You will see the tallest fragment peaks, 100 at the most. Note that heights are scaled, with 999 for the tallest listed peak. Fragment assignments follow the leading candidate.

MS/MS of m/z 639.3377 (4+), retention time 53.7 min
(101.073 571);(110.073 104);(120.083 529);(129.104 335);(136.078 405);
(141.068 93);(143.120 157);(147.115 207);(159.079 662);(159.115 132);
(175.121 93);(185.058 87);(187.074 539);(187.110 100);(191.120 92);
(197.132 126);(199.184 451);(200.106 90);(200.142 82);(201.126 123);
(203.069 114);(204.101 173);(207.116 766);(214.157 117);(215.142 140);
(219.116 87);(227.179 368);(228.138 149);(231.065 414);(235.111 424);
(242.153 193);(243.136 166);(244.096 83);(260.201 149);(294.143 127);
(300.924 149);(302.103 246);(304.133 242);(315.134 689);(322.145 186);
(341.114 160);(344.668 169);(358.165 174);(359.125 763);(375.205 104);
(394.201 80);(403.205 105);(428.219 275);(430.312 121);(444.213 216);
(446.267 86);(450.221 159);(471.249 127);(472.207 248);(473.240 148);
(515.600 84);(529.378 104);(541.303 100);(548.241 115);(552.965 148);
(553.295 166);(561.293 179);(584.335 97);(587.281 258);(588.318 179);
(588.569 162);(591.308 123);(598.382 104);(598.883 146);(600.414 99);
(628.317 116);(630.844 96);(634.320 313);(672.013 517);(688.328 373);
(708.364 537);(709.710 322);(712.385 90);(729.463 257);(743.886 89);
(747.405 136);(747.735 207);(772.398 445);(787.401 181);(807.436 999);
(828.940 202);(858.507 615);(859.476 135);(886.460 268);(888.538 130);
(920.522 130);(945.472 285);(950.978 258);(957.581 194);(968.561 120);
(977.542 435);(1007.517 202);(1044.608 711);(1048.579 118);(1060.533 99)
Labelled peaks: [(175.121, "y1 +R"), (450.221, "y4 +CAT"), (587.281, "y5 +H"), (294.143, "y5 2+"), (688.328, "y6 +T"), (344.668, "y6 2+"), (787.401, "y7 +V"), (394.201, "y7 2+"), (945.472, "y9 +SA"), (473.240, "y9 2+"), (743.886, "y14 2+"), (772.398, "y15 2+ +G"), (828.940, "y16 2+ +I"), (552.965, "y16 3+"), (886.460, "y17 2+ +D"), (591.308, "y17 3+"), (950.978, "y18 2+ +E"), (634.320, "y18 3+"), (1007.517, "y19 2+ +L"), (672.013, "y19 3+"), (709.710, "y20 3+ +L"), (747.405, "y21 3+ +L"), (187.074, "b2 +DA"), (315.134, "b3 +Q"), (428.219, "b4 +L"), (541.303, "b5 +L"), (159.079, "a2"), (228.138, "int(IGG)"), (358.165, "int(LED)"), (444.213, "int(ENIS)"), (471.249, "int(LLED)"), (101.073, "imm Q"), (110.073, "imm H"), (553.295, "y16 3+ isotope"), (747.735, "y21 3+ isotope")]
Candidate sequences:
- DAQLLLEDIGGKENISAVTHCATR	99%
Theoretical neutral mass: 2553.2857 Da
Precursor error: +14.1 ppm
Intensity explained: 38%
Bonds covered: 15 of 23
Order not fixed by the main ion series: D1-A2, G11-I15, S16-A17, C21-T23

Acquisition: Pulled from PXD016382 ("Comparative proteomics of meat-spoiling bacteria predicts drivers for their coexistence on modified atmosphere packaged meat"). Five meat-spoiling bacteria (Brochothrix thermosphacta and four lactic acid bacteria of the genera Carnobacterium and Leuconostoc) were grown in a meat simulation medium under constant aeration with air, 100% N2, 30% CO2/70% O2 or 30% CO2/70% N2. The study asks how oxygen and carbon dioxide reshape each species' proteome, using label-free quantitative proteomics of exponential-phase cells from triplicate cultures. Sample conditions: material: bacterial cells; medium: meat simulation medium; time: exponential growth phase. Protein cleavage by trypsin. MS/MS on Q Exactive HF-X, fragmentation by HCD.